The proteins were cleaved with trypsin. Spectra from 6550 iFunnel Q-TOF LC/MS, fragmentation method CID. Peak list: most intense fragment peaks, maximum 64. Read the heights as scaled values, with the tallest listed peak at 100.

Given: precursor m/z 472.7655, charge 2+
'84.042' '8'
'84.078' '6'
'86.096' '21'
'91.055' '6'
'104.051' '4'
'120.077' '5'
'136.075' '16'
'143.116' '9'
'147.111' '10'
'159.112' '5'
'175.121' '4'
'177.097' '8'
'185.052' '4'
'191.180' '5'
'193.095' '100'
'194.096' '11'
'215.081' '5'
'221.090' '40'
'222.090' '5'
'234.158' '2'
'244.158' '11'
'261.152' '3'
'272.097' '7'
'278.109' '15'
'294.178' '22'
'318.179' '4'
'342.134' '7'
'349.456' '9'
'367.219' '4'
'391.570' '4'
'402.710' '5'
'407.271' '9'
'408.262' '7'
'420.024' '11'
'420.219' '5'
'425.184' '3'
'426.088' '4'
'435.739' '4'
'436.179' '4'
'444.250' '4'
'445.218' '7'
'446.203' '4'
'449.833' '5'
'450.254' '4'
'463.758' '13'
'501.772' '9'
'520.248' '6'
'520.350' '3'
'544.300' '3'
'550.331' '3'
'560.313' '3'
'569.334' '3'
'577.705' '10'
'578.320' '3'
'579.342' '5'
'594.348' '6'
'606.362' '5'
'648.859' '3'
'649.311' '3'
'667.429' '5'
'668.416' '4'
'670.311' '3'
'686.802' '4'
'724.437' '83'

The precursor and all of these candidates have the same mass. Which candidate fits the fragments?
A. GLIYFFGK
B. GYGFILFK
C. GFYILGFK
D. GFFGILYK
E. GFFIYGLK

The answer is GYGFILFK, option B.

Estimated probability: 0.99
Ion assignments:
m/z 193.10: a2
m/z 724.44: y6
m/z 221.09: b2
m/z 294.18: y2
m/z 86.10: imm. L/I
m/z 136.08: imm. Y
m/z 278.11: b3
m/z 463.76: p-H2O++
m/z 147.11: y1
m/z 407.27: y3
m/z 520.25: b5-H2O
m/z 120.08: imm. F
m/z 667.43: y5
m/z 444.25: y7++
m/z 435.74: y7-NH3++
m/z 318.18: internal-GFI
m/z 425.18: b4
m/z 520.35: y4